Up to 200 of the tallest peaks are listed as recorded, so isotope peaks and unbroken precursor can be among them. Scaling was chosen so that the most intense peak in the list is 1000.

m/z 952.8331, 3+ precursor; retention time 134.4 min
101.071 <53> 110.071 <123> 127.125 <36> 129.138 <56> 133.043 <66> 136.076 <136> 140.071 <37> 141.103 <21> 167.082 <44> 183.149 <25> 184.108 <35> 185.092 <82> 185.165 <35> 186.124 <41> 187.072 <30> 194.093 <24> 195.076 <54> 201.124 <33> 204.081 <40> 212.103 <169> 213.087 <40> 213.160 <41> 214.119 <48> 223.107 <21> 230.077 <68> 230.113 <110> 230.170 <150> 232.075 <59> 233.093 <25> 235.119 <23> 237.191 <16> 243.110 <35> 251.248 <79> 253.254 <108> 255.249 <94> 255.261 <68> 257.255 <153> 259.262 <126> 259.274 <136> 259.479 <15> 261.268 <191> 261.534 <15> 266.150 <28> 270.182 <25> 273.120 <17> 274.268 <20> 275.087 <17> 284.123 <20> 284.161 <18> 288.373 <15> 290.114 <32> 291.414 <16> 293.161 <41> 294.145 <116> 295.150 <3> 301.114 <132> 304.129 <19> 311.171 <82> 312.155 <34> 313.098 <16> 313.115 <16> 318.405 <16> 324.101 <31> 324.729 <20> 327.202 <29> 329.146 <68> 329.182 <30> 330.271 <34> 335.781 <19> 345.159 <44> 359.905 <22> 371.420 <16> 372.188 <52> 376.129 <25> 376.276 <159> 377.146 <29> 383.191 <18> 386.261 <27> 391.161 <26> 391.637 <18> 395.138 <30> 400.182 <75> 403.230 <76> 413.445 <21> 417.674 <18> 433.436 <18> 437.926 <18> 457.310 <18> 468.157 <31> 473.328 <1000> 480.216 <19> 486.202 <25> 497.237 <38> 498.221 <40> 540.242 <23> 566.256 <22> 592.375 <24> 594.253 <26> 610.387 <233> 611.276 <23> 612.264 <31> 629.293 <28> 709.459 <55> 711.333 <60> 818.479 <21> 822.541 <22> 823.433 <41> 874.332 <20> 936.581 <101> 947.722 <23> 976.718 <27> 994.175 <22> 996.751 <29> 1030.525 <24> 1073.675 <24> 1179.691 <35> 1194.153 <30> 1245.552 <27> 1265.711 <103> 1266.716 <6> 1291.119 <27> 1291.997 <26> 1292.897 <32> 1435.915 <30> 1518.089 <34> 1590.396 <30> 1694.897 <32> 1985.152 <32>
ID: QTVADNVLVGSYC[Carbamidomethyl]AISNQGGLVHPK[TMT6plex] 0.90
Elemental formula: C121[13C]4H203N34[15N]O39S
Matched intensity: 58%
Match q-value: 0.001
Precursor neutral mass: 2855.477 Da
Order not shown by the fragments: Q1-T2, A4-N6, V7-I15, S16-Q18
Fragment annotation: a(1) at 101.071; imm(H) at 110.071; reporter at 127.125; reporter at 129.138; imm(C(cam)) at 133.043; imm(Y) at 136.076; int VL-CO at 185.165; int NV-CO at 186.124; int AD at 187.072; int TV at 201.124; int C[Carbamidomethyl]A-CO at 204.081; b(2)-H2O at 212.103; b(2)-NH3 at 213.087; int VL at 213.160; int NV at 214.119; int DN at 230.077; b(2) at 230.113; tag ion at 230.170; int C[Carbamidomethyl]A at 232.075; int HP at 235.119; int NQ at 243.110; int LVG at 270.182; int ADN at 301.114; b(3)-H2O at 311.171; b(3)-NH3 at 312.155; int YC[Carbamidomethyl] at 324.101; int NVL at 327.202; int DNV at 329.146; b(3) at 329.182; int C[Carbamidomethyl]AI at 345.159; y(1) at 376.276; b(4)-NH3 at 383.191; int YC[Carbamidomethyl]A at 395.138; int VADN at 400.182; int GSYC[Carbamidomethyl] at 468.157; y(2) at 473.328; b(5)-H2O at 497.237; b(5)-NH3 at 498.221; y(3)-H2O at 592.375; y(3) at 610.387; b(6)-H2O at 611.276; b(6)-NH3 at 612.264; b(6) at 629.293; y(4) at 709.459; b(7)-NH3 at 711.333; y(5) at 822.541; b(8)-H2O at 823.433; y(7) at 936.581; y(10) at 1265.711; y(10)+i at 1266.716

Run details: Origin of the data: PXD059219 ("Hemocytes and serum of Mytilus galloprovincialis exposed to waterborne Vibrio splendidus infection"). Source species: Mytilus galloprovincialis. The sample: run type: fraction series; material: hemocytes; tmt mix: 5 control and 5 Vibrio splendidus infected pools; fraction: high pH fraction 5. The proteins underwent trypsin digestion. Measured on LTQ Orbitrap Elite.